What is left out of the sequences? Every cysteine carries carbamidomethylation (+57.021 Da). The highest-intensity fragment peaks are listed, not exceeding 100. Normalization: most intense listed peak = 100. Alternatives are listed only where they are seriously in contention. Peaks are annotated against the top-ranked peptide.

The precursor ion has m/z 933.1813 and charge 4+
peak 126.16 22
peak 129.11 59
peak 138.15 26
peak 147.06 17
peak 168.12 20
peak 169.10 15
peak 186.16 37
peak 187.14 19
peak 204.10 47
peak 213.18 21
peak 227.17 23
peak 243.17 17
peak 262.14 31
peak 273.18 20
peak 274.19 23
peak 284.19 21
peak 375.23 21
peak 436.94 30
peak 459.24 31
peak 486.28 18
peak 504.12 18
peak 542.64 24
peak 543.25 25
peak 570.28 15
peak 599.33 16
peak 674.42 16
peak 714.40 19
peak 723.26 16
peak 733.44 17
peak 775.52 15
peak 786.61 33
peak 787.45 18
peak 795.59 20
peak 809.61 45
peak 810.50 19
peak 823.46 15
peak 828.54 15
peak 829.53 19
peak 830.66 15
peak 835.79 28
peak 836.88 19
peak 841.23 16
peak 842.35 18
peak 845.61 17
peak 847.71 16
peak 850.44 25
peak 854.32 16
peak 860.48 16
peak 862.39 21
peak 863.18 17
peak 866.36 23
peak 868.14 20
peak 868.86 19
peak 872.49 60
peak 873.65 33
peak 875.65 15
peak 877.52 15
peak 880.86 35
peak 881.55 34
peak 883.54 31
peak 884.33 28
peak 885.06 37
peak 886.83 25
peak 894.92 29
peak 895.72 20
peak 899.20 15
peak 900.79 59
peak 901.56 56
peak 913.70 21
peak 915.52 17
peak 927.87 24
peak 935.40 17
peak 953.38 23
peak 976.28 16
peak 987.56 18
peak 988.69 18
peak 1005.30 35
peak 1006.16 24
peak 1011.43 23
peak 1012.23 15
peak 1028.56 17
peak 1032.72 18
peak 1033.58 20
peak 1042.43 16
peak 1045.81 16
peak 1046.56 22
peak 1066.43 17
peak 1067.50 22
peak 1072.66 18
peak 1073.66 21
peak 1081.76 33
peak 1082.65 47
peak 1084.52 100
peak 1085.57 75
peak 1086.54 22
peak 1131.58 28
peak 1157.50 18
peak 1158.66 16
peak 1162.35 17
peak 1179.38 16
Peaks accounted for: [(1084.52, "y11"), (1085.57, "y11+i"), (872.49, "y9"), (129.11, "y1-H2O"), (204.10, "y2"), (186.16, "y2-H2O"), (873.65, "y9+i"), (1081.76, "b19^2"), (459.24, "y5"), (436.94, "y9^2"), (274.19, "b2-H2O"), (1067.50, "y11-NH3"), (375.23, "b3-H3PO4"), (913.70, "y19^2"), (1032.72, "b19-H3PO4^2"), (987.56, "y10"), (147.06, "y1"), (1028.56, "y21^2"), (674.42, "y7"), (775.52, "y8")]
Likeliest peptide: KYT[Phospho]LENKEEGSLSDTEADAVSGQLPDPTTNPSAGK (0.55) or KYTLENKEEGS[Phospho]LSDTEADAVSGQLPDPTTNPSAGK (0.15) or KYTLENKEEGSLS[Phospho]DTEADAVSGQLPDPTTNPSAGK (0.15) or KYTLENKEEGSLSDT[Phospho]EADAVSGQLPDPTTNPSAGK (0.05)
The peaks do not settle the modification site.
Protein match: Leucine-rich repeat-containing protein 47 (LRRC47, Q8N1G4)
Residues: 508-542
Measured neutral mass: 3728.696 Da

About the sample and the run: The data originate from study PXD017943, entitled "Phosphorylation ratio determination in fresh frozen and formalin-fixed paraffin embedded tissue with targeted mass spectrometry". In terms of species, the sample is from Homo sapiens. Conditions of this sample: material: fresh frozen brain tissue; clinical group: normal brain. The peptides were measured on Orbitrap Fusion Lumos. Low-resolution MS/MS; allow 0.5 m/z on fragment masses.